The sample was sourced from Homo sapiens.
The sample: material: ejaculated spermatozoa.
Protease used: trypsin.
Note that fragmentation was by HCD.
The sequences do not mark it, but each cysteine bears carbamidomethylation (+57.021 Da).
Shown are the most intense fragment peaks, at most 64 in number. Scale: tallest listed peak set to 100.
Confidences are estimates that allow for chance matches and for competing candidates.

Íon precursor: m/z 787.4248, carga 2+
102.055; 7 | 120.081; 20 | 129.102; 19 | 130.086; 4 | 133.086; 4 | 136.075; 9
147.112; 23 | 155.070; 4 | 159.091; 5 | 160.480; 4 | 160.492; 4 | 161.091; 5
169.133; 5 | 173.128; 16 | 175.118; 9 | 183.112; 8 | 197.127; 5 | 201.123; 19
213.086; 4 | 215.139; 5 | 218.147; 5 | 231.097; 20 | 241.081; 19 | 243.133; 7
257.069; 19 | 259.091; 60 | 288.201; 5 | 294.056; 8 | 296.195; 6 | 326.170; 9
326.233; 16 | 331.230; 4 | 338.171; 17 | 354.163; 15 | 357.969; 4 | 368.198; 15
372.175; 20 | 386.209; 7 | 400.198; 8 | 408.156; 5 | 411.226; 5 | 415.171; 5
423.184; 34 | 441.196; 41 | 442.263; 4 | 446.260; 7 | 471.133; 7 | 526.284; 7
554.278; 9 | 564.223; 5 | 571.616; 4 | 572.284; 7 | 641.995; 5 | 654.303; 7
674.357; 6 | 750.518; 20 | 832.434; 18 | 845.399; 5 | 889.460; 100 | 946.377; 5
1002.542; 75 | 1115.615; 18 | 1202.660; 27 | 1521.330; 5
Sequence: EEISILGGTLN(+0.98)DLAK [90%]
Molecular formula: C68H116N16O26
Calculated mass: 1572.8247 Da
Precursor mass error: +6.6 ppm
Explained intensity: 62%
Protein: Testis-specific gene 10 protein (TSGA10, Q9BZW7)
Residues: 254-268
Observed mass: 1572.835 Da
Assignments: y9 at 889.460 | y10 at 1002.542 | b2 at 259.091 | b4-H2O at 441.196 | y12 at 1202.660 | y1 at 147.112 | a2 at 231.097 | b3 at 372.175 | y2-NH3 at 201.123 | b2-H2O at 241.081 | y1-H2O at 129.102 | y11 at 1115.615 | y8 at 832.434 | b3-H2O at 354.163 | b5-H2O at 554.278 | b5 at 572.284 | int. EI at 243.133 | y4 at 446.260 | a1 at 102.055 | y6 at 674.357 | int. TL at 215.139 | y2 at 218.147 | int. TL-H2O at 197.127 | y1-NH3 at 130.086 | y3 at 331.230